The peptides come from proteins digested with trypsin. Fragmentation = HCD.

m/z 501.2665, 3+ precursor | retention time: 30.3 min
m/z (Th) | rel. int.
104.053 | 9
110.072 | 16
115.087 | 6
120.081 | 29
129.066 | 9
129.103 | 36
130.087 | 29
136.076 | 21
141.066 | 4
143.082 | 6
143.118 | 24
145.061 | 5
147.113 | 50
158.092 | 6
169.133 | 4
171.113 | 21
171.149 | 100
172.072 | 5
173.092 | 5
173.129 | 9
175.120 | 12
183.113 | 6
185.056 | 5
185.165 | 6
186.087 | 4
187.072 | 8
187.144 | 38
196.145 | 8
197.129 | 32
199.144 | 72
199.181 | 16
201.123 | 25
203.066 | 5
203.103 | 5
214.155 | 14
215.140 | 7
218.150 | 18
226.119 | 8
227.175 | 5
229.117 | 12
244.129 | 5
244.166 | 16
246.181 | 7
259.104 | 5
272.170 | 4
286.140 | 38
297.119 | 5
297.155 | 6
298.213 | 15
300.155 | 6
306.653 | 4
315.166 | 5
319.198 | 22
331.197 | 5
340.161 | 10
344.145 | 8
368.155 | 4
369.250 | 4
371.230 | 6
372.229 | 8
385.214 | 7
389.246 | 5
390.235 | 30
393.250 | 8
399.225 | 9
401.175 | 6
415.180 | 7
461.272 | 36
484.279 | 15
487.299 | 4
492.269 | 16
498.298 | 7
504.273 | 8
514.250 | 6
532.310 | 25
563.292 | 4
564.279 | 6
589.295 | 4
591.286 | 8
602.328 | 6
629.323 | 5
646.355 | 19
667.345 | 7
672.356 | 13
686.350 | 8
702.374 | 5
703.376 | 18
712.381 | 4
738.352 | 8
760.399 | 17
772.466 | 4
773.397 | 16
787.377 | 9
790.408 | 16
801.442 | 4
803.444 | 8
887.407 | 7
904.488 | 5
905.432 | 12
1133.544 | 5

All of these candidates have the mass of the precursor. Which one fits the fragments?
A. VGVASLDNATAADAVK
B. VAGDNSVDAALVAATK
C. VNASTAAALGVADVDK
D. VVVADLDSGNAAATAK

It is D, VVVADLDSGNAAATAK. Series b and y, matched ions: 2 for A, 4 for B, 3 for C and 16 for D.

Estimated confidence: confident
Matched peaks: AA-CO internal = 115.087 | y1-H2O = 129.103 | y1-NH3 = 130.087 | AA internal = 143.082 | VA-CO internal = 143.118 | SG internal = 145.061 | y1 = 147.113 | NA-CO internal = 158.092 | VA internal = 171.113 | a2 = 171.149 | GN internal = 172.072 | AT internal = 173.092 | DS-H2O internal = 185.056 | NA internal = 186.087 | AD internal = 187.072 | b2 = 199.144 | y2-NH3 = 201.123 | DS internal = 203.066 | y2 = 218.150 | AAT-H2O internal = 226.119 | DL internal = 229.117 | AAT internal = 244.129 | SGN internal = 259.104 | VAD internal = 286.140 | b3 = 298.213 | ADL internal = 300.155 | y7-NH3^2 = 315.166 | y3 = 319.198 | DLD internal = 344.145 | b4 = 369.250 | y4 = 390.235 | VADL internal = 399.225 | ADLD internal = 415.180 | y5 = 461.272 | b5 = 484.279 | y6 = 532.310 | y7-NH3 = 629.323 | y7 = 646.355 | y8-NH3 = 686.350 | y8 = 703.376 | b7 = 712.381 | y9 = 790.408 | y10 = 905.432 | y12 = 1133.544